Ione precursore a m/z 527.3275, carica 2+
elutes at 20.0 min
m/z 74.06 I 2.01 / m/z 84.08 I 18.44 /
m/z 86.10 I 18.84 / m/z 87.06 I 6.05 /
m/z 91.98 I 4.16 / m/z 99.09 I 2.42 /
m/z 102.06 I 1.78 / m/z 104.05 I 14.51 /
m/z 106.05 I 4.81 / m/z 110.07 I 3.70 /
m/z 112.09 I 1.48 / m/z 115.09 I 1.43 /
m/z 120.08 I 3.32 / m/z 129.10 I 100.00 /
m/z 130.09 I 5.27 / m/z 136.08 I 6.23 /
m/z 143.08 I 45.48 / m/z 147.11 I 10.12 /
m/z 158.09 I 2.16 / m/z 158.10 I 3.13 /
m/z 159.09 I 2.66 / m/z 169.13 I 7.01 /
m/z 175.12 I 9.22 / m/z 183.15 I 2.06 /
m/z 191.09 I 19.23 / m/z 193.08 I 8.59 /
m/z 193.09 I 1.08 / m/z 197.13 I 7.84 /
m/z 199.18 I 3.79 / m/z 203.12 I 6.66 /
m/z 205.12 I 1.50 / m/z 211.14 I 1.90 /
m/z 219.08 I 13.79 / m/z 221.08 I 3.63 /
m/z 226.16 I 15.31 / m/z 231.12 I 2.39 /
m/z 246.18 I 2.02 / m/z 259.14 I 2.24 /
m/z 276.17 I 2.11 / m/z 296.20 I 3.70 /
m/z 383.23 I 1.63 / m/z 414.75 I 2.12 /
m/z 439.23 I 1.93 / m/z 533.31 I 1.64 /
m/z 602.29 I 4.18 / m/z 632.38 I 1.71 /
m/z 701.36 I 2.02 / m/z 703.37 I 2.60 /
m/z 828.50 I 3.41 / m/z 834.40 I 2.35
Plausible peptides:
1. PKPVVSWLK: weak, 60%
Precursor neutral mass: 1052.640 Da
Ion assignments: 84.08 (imm(K-NH3)), 86.10 (imm(L/I)), 129.10 (y1-H2O), 130.09 (y1-NH3), 147.11 (y1), 159.09 (imm(W)), 226.16 (b2), 414.75 (y7^2), 533.31 (y4), 632.38 (y5), 828.50 (y7)

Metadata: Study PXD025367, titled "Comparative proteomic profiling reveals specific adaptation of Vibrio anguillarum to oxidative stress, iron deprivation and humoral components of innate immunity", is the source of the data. Experimental condition: organism: Vibrio anguillarum. Digested with trypsin. Mass spectrometer: Q Exactive. Fragmentation method: HCD.